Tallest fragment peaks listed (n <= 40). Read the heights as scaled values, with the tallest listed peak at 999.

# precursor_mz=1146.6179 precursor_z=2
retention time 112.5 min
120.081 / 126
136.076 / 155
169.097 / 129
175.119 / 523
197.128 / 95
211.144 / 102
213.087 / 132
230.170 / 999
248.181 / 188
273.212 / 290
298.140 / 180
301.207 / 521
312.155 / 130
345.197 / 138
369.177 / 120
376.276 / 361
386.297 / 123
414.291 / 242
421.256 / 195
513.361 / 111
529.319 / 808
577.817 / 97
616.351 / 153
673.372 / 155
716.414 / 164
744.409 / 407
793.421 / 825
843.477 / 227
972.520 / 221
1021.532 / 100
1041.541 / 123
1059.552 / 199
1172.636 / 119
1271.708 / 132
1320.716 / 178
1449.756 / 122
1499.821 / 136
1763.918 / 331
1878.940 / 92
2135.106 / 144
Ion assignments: [(175.119, "y1 +R"), (421.256, "y3 +FV"), (793.421, "y7"), (1021.532, "y9 +ID"), (1320.716, "y12 +SLV"), (1449.756, "y13 +E"), (1763.918, "y17"), (1878.940, "y18 +D"), (301.207, "b1 +[+229.1629]-A"), (414.291, "b2 +L"), (529.319, "b3 +D"), (616.351, "b4 +S"), (673.372, "b5 +G"), (744.409, "b6 +A"), (843.477, "b7 +V"), (972.520, "b8 +E"), (1059.552, "b9 +S"), (1172.636, "b10 +L"), (1271.708, "b11 +V"), (1499.821, "b13 +ID"), (1041.541, "b9-H2O"), (273.212, "a1"), (386.297, "a2"), (716.414, "a6"), (120.081, "immonium F"), (230.170, "cleaved tag")]
Top hit: [+229.1629]-ALDSGAVESLVIDATAEFVR
Match confidence: 99%
Mods: a TMT 6/10/11-plex tag on the N-terminus; Precursor mass error: +0.0 ppm; Intensity explained: 78%; From protein: Argininosuccinate synthase (argG, Q31SC8); Organism: Synechococcus elongatus; Observed mass: 2291.221 Da

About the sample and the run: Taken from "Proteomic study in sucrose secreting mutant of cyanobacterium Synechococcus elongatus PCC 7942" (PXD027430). Sampled organism(s): Synechococcus elongatus PCC 7942 = FACHB-805. Recorded for this sample: strain: PCC 7942. Enzyme used for proteolysis: trypsin. Mass spectrometer used: Q Exactive HF.